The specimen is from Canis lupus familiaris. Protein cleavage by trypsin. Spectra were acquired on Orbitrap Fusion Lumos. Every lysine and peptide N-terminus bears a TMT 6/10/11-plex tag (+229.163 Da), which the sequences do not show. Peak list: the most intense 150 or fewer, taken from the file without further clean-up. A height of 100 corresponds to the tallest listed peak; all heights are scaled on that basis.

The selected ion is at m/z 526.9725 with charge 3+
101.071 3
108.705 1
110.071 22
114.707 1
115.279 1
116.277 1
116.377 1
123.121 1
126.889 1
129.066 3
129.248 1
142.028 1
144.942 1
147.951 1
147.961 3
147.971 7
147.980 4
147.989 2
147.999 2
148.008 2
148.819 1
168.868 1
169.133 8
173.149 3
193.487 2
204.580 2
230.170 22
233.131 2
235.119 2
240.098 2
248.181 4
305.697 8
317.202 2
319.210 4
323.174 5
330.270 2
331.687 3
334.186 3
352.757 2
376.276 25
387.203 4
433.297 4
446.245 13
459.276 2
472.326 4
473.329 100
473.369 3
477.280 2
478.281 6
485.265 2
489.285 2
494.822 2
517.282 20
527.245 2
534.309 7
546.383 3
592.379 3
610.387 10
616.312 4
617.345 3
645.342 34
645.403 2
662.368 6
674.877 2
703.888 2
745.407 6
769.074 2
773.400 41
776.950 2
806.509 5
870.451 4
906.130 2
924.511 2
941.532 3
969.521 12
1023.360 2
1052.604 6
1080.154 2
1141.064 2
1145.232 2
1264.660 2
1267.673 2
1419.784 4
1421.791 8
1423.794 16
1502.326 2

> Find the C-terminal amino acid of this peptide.
K = lysine.

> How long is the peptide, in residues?
Its length is 10 residues.

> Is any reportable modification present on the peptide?
The answer is no.

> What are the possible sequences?
SEAQQPVHPK
How sure: confident, 99%
Other candidates: none

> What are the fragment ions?
473.33 y2; 773.40 b5; 645.34 b4; 376.28 y1; 110.07 imm. H; 230.17 cleaved tag; 517.28 b3; 446.25 b2; 969.52 b7; 610.39 y3; 305.70 y3++; 745.41 a5; 806.51 y5; 870.45 b6; 941.53 a7; 592.38 y3-H2O; 101.07 imm. Q; 617.35 a4; 334.19 internal PVH; 459.28 y6-NH3++; 489.29 a3; 317.20 b1; 235.12 internal HP

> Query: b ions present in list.
b1, b2, b3, b4, b5, b6 and b7.

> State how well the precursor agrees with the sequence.
Compared with the calculated m/z (526.9717), the error amounts to +1.6 ppm.

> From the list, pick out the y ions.
y1, y2, y3 and y5.